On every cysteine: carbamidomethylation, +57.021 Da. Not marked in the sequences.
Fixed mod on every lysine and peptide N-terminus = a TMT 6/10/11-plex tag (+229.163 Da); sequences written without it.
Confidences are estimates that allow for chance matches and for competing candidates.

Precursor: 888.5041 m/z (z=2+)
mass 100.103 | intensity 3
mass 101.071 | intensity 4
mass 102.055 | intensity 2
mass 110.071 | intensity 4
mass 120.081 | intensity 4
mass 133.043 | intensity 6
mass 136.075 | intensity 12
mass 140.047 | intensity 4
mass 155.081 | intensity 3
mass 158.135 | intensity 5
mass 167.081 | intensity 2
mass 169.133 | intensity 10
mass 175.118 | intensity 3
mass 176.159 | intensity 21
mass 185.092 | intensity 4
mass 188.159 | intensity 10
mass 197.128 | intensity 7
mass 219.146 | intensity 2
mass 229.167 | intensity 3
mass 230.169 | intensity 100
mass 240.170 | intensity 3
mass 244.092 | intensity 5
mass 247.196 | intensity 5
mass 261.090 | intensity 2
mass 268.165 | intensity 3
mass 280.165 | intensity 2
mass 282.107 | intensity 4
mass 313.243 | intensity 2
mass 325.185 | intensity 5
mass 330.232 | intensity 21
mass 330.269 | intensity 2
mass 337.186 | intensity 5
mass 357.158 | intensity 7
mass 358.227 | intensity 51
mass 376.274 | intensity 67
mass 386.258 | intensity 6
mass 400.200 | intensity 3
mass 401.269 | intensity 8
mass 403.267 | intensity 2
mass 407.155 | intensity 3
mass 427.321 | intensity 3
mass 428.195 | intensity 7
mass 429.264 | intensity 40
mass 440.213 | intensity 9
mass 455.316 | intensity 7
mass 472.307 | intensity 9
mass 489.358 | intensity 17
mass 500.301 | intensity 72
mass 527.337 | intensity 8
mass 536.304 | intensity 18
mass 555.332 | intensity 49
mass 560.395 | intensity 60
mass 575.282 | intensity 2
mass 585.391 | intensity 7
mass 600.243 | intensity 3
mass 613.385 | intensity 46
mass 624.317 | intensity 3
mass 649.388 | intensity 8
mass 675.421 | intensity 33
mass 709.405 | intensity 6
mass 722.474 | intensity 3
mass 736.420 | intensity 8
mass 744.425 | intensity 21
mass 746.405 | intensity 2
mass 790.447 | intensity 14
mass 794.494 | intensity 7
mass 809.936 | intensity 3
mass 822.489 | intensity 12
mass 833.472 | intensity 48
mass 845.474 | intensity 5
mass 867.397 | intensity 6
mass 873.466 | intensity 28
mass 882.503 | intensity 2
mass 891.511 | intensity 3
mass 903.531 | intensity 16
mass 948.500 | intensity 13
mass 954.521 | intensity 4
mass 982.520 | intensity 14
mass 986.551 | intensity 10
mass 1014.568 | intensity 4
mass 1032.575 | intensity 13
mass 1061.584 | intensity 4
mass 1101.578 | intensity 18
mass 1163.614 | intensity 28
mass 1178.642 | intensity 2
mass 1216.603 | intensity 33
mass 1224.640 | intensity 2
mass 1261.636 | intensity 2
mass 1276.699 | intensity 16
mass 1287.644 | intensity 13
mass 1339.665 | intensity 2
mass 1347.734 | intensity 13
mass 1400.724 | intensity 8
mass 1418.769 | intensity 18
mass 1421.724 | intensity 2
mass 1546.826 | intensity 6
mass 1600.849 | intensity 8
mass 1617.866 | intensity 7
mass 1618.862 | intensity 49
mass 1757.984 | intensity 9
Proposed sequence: QAAIMELDDALK (0.99)
Mods: only the fixed ones
Intensity explained: 61%
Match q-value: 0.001
From protein: Serine/threonine-protein phosphatase (NEMVEDRAFT_v1g195622, A7T2Q5)
Protein's organism: Nematostella vectensis
Observed mass: 1774.994 Da
Cleavage: one end was not made by the enzyme
Stretches of unproven order: none
Labelled peaks: 101.071 -> immonium Q | 102.055 -> immonium E | 230.169 -> whole tag | 261.090 -> int ME | 330.232 -> a1 | 358.227 -> b1 | 376.274 -> y1 | 401.269 -> a2 | 429.264 -> b2 | 472.307 -> a3 | 489.358 -> y2 | 500.301 -> b3 | 560.395 -> y3 | 585.391 -> a4 | 613.385 -> b4 | 675.421 -> y4 | 744.425 -> b5 | 790.447 -> y5 | 845.474 -> a6 | 873.466 -> b6 | 903.531 -> y6 | 986.551 -> b7 | 1014.568 -> y7-H2O | 1032.575 -> y7 | 1101.578 -> b8 | 1163.614 -> y8 | 1216.603 -> b9 | 1276.699 -> y9 | 1287.644 -> b10 | 1347.734 -> y10 | 1400.724 -> b11 | 1418.769 -> y11

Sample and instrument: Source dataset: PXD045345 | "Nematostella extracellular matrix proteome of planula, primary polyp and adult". Species sampled: Nematostella vectensis. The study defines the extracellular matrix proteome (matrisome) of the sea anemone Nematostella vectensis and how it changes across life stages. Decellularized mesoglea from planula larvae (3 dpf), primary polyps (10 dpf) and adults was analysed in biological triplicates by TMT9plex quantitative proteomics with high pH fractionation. The sample: material: decellularized mesoglea (extracellular matrix). Protein digestion was performed with trypsin. Spectra were acquired on Q Exactive.